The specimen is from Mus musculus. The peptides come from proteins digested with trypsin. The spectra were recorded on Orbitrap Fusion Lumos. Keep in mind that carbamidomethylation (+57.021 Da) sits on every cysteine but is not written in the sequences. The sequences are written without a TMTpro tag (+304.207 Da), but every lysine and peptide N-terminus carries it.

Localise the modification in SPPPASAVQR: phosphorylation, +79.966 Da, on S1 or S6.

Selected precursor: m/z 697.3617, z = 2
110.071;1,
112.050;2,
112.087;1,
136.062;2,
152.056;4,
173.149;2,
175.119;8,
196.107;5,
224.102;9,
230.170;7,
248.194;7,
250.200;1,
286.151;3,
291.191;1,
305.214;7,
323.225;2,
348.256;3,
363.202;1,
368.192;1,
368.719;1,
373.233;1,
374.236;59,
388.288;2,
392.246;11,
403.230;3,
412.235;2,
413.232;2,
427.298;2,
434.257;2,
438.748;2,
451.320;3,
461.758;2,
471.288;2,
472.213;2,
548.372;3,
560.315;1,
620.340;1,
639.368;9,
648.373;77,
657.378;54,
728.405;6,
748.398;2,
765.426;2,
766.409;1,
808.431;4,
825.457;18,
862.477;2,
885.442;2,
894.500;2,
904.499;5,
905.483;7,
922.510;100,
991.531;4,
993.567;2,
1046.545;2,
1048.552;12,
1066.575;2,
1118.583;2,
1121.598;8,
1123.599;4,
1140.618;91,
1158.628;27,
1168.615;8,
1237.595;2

The answer is S1, corresponding to S(+79.97)PPPASAVQR. What is seen for y7 at 728.405, y8 at 825.457 and y9 at 922.510 fits S1 and does not fit S6.

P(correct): 0.98
Fragment annotation: 175.12 y1 | 560.32 y5 | 728.41 y7 | 825.46 y8 | 413.23 y8++ | 922.51 y9 | 461.76 y9++ | 472.21 b1 | 286.15 y2-NH3 | 808.43 y8-NH3 | 904.50 y9-H2O | 905.48 y9-NH3 | 471.29 b2-H3PO4 | 894.50 b7-H3PO4 | 993.57 b8-H3PO4 | 648.37 parent-H3PO4++ | 363.20 PPPA internal | 112.09 immonium R-NH3 | 305.21 cleaved tag